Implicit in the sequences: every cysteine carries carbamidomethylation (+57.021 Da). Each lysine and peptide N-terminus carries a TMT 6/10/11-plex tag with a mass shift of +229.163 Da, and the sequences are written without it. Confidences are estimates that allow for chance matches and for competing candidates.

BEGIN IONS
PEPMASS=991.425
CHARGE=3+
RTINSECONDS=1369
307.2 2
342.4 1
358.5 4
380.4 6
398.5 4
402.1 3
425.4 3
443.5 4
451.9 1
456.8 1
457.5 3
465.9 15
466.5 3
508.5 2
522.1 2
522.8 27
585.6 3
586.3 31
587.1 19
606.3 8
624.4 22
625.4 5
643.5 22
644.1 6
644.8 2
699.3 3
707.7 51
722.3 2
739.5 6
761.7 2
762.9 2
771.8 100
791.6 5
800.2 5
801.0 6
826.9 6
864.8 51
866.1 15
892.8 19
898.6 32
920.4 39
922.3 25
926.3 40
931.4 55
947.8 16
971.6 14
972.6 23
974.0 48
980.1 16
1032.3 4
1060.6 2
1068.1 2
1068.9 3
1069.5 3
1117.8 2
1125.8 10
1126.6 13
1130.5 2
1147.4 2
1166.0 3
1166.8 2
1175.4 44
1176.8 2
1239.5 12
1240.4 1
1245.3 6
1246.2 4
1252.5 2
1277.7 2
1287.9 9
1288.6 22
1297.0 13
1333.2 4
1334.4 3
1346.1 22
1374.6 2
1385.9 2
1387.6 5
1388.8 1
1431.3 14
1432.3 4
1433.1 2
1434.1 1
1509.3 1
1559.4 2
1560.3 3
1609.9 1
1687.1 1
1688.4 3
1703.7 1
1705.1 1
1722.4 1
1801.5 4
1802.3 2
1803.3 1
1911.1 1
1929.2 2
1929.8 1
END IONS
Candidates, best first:
1) KQSQIQNQQGEDS(ph)GS(ph)DPEDTY - 99%
Mods: phosphorylation on S13 and phosphorylation on S15 | Elemental formula: C110[13C]8H186N30[15N]2O53P2 | Monoisotopic mass: 2971.2527 Da | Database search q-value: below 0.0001 | Source protein: DNA ligase 1 (LIG1, P18858) | Position in protein: 899-919 | Neutral mass: 2971.253 Da | Order not fixed by the main ion series: K1-Q2, S3-Q4, S13-S15, P17-E18, D19-Y21
Labelled peaks:
  624.4 y5
  1245.3 y10
  1431.3 y12 +GE
  1559.4 y13 +Q
  1801.5 y15 +NQ
  358.5 b2^2 +KQ
  465.9 b4^2 +SQ
  522.8 b5^2 +I
  586.3 b6^2 +Q
  643.5 b7^2 +N
  707.7 b8^2 +Q
  771.8 b9^2 +Q
  800.2 b10^2 +G
  864.8 b11^2 +E
  922.3 b12^2 +D
  1117.8 b15^2 +S(ph)GS(ph)
  1175.4 b16^2 +D
  1287.9 b18^2 +PE
  606.3 y5-18
  1032.3 y9-98
  1147.4 y10-98
  1333.2 y12-98
  1068.9 b15-98^2
  1125.8 b16-98^2
  1166.0 b16-18^2
  1239.5 b18-98^2
  1297.0 b19-98^2
  625.4 y5 13C
  1246.2 y10 13C
  1334.4 y12-98 13C
  1432.3 y12 13C
  1802.3 y15 13C

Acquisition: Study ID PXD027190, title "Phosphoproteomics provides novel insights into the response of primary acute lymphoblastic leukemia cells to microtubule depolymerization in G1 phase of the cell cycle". Derived from Homo sapiens. Digested with trypsin. Analysis was carried out on Orbitrap Fusion Lumos. Fragment m/z values are accurate only to about 0.5.